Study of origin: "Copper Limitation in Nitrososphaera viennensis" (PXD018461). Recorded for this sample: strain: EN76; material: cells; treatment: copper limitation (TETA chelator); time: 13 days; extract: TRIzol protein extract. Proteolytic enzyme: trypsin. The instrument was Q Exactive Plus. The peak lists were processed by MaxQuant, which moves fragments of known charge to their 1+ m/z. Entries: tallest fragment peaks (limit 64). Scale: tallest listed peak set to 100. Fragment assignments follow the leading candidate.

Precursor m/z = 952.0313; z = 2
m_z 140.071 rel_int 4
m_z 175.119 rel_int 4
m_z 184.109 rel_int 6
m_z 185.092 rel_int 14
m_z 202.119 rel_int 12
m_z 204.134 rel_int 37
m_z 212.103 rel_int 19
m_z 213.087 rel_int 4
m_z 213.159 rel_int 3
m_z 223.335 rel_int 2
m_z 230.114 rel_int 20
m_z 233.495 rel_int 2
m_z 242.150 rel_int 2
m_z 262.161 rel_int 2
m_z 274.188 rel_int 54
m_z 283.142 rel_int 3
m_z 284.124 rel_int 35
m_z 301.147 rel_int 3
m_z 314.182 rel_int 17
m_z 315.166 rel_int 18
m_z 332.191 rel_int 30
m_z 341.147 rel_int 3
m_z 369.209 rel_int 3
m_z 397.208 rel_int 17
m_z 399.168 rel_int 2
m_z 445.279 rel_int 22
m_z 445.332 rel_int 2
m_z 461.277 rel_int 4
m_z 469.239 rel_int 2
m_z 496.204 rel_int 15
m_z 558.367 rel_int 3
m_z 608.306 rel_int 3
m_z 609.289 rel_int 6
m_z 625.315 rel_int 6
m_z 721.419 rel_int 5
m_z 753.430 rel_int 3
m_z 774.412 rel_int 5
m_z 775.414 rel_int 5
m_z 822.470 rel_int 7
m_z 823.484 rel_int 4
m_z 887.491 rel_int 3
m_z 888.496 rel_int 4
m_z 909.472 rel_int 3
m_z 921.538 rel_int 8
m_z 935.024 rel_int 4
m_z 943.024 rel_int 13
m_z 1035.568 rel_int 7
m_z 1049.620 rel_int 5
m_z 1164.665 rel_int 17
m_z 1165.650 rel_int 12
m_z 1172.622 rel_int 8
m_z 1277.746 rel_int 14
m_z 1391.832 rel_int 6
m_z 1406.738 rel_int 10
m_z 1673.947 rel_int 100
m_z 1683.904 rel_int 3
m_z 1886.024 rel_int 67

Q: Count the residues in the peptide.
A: Residues: 17.

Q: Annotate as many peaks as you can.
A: 204.13 -> y2 +GK; 332.19 -> y3 +Q; 445.28 -> y4 +I; 558.37 -> y5 +L; 721.42 -> y6 +Y; 822.47 -> y7 +T; 921.54 -> y8 +V; 461.28 -> y8(2+); 1049.62 -> y9 +K; 1164.67 -> y10 +D; 1277.75 -> y11 +I; 753.43 -> y13(2+) +DL; 1673.95 -> y15 +PA; 230.11 -> b2 +QT; 314.18 -> y3-H2O; 315.17 -> y3-NH3; 212.10 -> b2-H2O; 213.09 -> b2-NH3; 496.20 -> b5-NH3; 608.31 -> b6-H2O; 609.29 -> b6-NH3; 202.12 -> a2; 943.02 -> precursor-H2O(2+); 242.15 -> int. IQ; 284.12 -> int. PAD; 397.21 -> int. PADL; 625.32 -> int. PADLID

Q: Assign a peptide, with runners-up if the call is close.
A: QTPADLIDKVTYLIQGK
Chance of being right: 0.98

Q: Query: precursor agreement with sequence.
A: Calculation gives m/z 952.0304, hence an error of +1.0 ppm.

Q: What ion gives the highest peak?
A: m/z 1673.947 is due to y15, that is, the last 15 residues (PADLIDKVTYLIQGK), charge 1+.